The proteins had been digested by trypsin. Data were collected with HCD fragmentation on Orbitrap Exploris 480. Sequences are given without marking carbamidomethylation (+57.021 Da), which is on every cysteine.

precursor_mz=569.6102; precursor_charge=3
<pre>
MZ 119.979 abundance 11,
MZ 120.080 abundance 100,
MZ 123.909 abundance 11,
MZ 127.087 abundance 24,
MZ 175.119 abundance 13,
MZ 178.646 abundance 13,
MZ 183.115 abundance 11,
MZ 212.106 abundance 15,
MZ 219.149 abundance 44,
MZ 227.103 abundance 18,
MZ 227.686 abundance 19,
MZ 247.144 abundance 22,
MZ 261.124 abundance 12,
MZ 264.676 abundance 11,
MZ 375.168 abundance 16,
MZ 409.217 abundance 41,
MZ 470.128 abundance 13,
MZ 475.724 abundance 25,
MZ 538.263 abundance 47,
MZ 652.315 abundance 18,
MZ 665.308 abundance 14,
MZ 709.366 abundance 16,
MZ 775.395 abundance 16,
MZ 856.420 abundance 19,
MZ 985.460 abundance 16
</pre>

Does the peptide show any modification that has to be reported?
Yes. Mods: carbamylation on K9.

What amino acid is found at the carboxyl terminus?
R (arginine).

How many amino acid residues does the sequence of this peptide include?
13 residues.

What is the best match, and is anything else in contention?
VFNPYTEFK[Carbamyl]EFSR
Confidence: probable, 90%

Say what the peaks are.
175.119: y1, 409.217: y3, 538.263: y4, 709.366: y5, 856.420: y6, 985.460: y7, 247.144: b2, 261.124: y4-NH3^2, 665.308: y10-NH3^2, 219.149: a2, 375.168: internal-NPY, 120.080: F immonium

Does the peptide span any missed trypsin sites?
None were missed.

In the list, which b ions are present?
b2.

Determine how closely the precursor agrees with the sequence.
The m/z should be 569.6106 in theory, so the error is -0.7 ppm.

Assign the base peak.
You are looking at F immonium at m/z 120.080, which corresponds to the immonium ion of phenylalanine.